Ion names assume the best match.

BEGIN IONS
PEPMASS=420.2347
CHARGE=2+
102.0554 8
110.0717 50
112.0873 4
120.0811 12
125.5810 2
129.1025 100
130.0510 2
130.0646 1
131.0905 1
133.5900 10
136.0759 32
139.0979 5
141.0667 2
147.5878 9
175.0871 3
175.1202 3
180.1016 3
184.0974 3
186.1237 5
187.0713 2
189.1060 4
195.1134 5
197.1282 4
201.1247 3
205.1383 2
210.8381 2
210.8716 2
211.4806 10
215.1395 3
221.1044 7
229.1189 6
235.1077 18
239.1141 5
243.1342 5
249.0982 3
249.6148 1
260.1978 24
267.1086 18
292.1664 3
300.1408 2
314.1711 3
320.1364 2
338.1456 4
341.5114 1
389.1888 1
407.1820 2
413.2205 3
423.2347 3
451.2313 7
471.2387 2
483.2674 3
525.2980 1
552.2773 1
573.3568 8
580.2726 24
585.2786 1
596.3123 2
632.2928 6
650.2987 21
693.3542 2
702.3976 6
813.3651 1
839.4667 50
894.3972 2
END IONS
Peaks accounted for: 102.06 E immonium | 110.07 H immonium | 129.10 y1-H2O | 239.11 a2 | 249.10 b2-H2O | 260.20 y2 | 267.11 b2 | 314.17 EAL internal | 320.14 b3-H2O | 338.15 b3 | 423.23 a4 | 451.23 b4 | 552.28 a5 | 573.36 y5 | 580.27 b5 | 693.35 b6 | 702.40 y6 | 839.47 p
Call: HEALEIK
P(correct): 75%
Close rivals: HELAELK [20%]
The evidence is split between these peptides.

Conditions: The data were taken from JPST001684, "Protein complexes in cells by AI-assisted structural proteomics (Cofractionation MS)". Species: Bacillus subtilis subsp. subtilis str. 168. Sample conditions: strain: 168. The sample was digested using trypsin. Spectrometer: Q Exactive.